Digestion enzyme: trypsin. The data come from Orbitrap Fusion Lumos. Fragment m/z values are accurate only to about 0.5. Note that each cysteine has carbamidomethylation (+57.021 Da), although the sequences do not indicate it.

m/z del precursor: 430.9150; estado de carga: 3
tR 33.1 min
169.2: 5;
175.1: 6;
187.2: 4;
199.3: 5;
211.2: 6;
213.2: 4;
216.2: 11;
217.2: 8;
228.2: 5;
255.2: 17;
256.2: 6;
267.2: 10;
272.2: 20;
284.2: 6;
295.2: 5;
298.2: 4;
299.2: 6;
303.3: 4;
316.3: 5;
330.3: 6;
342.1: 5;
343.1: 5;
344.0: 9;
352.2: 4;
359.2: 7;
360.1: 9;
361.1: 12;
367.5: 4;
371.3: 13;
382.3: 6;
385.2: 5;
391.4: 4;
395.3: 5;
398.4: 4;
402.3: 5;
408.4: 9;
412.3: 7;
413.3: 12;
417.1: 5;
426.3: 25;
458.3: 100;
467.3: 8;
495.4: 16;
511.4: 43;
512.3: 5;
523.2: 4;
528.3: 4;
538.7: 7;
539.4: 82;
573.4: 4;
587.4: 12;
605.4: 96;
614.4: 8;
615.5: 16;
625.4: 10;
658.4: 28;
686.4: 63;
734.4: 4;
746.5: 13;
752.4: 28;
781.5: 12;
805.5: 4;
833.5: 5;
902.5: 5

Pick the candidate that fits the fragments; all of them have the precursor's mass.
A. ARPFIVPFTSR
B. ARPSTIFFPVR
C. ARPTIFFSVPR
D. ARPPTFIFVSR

Answer C: ARPTIFFSVPR. Counting the matched b and y ions gives 6 for A, 4 for B, 15 for C and 5 for D.

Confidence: 99%
Ions assigned: 175.1 = y1; 211.2 = b2-17; 228.2 = b2; 255.2 = y2-17; 272.2 = y2; 303.3 = y5^2; 344.0 = b6^2; 371.3 = y3; 408.4 = b7-18^2 or b4-18; 426.3 = b4; 458.3 = y4; 539.4 = b5; 587.4 = y5-18; 605.4 = y5; 686.4 = b6; 734.4 = y6-18; 752.4 = y6; 833.5 = b7; 902.5 = b8-18